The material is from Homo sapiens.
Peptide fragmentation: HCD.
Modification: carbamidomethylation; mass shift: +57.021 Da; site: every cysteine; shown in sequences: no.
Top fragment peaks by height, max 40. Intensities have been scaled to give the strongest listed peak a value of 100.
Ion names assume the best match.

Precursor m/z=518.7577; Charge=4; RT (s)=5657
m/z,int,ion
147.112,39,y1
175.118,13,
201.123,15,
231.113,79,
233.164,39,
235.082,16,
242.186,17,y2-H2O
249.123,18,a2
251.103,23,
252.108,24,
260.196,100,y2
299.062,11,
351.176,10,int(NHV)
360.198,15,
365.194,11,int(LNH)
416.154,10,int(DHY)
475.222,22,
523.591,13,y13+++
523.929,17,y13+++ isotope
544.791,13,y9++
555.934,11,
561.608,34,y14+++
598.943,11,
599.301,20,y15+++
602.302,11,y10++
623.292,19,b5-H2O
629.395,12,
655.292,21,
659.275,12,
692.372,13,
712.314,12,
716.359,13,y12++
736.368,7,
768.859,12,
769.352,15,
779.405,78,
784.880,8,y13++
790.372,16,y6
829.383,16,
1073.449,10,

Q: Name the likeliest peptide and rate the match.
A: EFLNHVEDGLKDHYDIK (prob. 0.99)

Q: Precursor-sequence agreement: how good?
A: Computed m/z 518.7575, giving +0.3 ppm error.

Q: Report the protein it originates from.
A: Cullin-associated NEDD8-dissociated protein 1 (CAND1, Q86VP6), residues 1104 to 1120.

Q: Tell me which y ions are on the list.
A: y1, y2, y6, y9, y10, y12, y13, y14 and y15.

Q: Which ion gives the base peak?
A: The peak at m/z 260.196 comes from y2, that is, the last 2 residues (IK), charge 1+.